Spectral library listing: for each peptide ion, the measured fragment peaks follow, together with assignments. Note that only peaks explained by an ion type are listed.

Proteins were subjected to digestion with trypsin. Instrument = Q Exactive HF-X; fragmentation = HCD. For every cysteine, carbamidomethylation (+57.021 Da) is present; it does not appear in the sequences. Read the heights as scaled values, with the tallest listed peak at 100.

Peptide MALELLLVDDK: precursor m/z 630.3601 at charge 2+
102.057	14	imm. E
104.055	40	imm. M
129.104	15	y1-H2O
147.115	16	y1
175.093	73	a2
203.088	100	b2
262.143	30	y2
314.174	10	internal-ALE
316.173	36	b3
356.223	20	internal-LEL
377.172	31	y3
445.219	20	b4
476.241	38	y4
589.326	42	y5
702.414	51	y6
815.498	59	y7
944.541	49	y8
1057.628	46	y9
1128.668	23	y10
Reliability: 99%

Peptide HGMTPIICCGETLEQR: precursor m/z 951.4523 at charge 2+
110.073	62	imm. H
167.095	7	a2
175.121	15	y1
183.152	5	internal-PI-CO
195.090	92	b2
211.147	5	internal-PI
286.156	3	y2-NH3
290.121	4	internal-GMT
303.182	37	y2
308.122	40	b3-H2O
326.133	54	b3
399.186	9	a4
409.171	80	b4-H2O
427.182	92	b4
432.226	9	y3
506.224	3	b5-H2O
545.312	5	y4
609.328	6	a6
619.310	5	b6-H2O
637.322	21	b6
646.361	13	y5
722.412	5	a7
732.393	4	b7-H2O
738.364	25	y12^2
750.407	23	b7
788.889	7	y13^2
832.428	10	y7
882.915	4	y15^2
910.439	5	b8
942.447	54	p-H2O^2
992.459	15	y8
1152.493	44	y9
1256.539	4	b11
1265.580	31	y10
1378.662	6	y11
1458.702	3	y12-NH3
1475.719	100	y12
1576.768	26	y13
1599.718	6	b14
1707.813	13	y14
1764.836	12	y15
Reliability: 99%

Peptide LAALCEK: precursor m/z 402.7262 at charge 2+
129.104	30	y1-H2O
130.088	11	y1-NH3
133.045	10	imm. C(cam)
147.115	21	y1
157.136	89	a2
185.131	59	b2
256.169	11	b3
258.148	7	y2-H2O
276.160	12	y2
290.085	12	internal-CE
345.164	11	internal-ALC
436.193	41	y3
549.278	24	y4
620.317	100	y5
691.355	82	y6
Reliability: 99%

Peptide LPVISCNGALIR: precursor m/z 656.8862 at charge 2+
175.121	42	y1
183.152	41	a2
211.147	66	b2
310.217	59	b3
395.307	10	a4
423.302	9	b4
529.354	7	y5
600.339	48	y11^2
643.402	12	y6
803.429	29	y7
890.464	100	y8
1003.549	92	y9
1102.618	40	y10
Reliability: 99%